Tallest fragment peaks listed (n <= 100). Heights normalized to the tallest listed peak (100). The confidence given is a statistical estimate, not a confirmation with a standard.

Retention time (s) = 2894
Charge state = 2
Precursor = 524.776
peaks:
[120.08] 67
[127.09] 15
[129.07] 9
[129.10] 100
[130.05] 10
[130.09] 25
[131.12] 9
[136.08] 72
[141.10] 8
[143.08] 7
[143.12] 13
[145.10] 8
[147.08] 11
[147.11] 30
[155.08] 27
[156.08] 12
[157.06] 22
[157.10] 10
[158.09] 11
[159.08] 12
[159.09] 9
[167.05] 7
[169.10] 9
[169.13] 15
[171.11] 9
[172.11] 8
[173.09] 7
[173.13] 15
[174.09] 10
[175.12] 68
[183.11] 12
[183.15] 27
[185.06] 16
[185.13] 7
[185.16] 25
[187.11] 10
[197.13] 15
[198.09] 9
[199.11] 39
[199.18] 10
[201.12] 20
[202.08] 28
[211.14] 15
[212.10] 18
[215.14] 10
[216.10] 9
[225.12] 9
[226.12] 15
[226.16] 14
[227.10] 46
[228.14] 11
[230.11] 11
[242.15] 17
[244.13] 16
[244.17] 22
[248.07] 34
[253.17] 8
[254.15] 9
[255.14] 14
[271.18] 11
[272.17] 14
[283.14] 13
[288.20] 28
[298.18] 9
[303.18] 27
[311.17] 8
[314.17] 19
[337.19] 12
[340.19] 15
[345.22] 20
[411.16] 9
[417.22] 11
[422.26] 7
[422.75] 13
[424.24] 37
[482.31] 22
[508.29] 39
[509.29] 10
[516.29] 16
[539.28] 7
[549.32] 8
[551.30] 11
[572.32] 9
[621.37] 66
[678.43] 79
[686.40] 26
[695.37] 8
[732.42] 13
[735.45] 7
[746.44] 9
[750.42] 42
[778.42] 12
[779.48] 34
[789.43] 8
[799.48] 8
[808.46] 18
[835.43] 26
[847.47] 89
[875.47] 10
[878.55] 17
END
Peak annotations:
175.12: y1
288.20: y2
345.22: y3
508.29: y4
621.37: y5
750.42: y6
847.47: y7
424.24: y7 2+
202.08: b2
158.09: y1-NH3
271.18: y2-NH3
185.06: b2-NH3
411.16: b4-NH3
174.09: a2
340.19: internal PEL
136.08: imm. Y
Possible peptides:
- SNPELYGLR (99%)
PTMs: none
Theoretical neutral mass: 1047.5349 Da
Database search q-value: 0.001
Precursor neutral mass: 1047.537 Da
Order not shown by the fragments: S1-N2

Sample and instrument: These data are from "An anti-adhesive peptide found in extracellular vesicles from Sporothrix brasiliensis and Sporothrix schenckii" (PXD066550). Sample: Sporothrix sp. For digestion, trypsin was used. Which instrument and fragmentation? Orbitrap Exploris 480 and HCD.